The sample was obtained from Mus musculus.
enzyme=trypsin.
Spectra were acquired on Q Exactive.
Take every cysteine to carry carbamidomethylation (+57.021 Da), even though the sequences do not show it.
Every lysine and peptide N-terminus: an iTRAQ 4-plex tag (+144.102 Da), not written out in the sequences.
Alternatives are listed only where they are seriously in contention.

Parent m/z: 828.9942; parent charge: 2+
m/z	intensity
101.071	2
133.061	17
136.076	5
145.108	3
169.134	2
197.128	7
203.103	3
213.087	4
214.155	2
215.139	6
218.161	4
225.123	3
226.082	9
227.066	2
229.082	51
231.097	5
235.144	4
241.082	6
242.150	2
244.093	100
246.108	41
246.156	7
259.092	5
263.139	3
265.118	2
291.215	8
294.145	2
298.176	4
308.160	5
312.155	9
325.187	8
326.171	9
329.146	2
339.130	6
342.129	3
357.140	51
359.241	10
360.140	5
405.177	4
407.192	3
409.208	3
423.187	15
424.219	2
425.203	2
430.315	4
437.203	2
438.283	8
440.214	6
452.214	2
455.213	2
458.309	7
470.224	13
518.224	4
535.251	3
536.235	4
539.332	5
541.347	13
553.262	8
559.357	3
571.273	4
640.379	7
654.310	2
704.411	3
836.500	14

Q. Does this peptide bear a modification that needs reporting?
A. No, nothing to report.

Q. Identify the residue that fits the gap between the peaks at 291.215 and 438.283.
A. The two peaks differ by 147.068; this matches phenylalanine (F), residue mass 147.068.

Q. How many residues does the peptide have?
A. Its length is 12 residues.

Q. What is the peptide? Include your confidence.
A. TLVTYVPVTTFK
Match probability: 0.99

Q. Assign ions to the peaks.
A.
ion	m/z
y6	836.500
b4-H2O	541.347
b2	359.241
y2	438.283
y1	291.215
b3	458.309
b1	246.156
y4	640.379
immonium Y	136.076
y3	539.332
a1	218.161
a3	430.315
b4	559.357
b5-H2O	704.411
whole tag	145.108

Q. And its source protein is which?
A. Large ribosomal subunit protein eL31 (Rpl31, P62900), residues 104 to 115.

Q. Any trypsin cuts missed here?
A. Count: 0.

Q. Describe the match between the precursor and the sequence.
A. Calculation gives m/z 828.9944, hence an error of -0.2 ppm.

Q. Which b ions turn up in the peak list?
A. b1, b2, b3 and b4.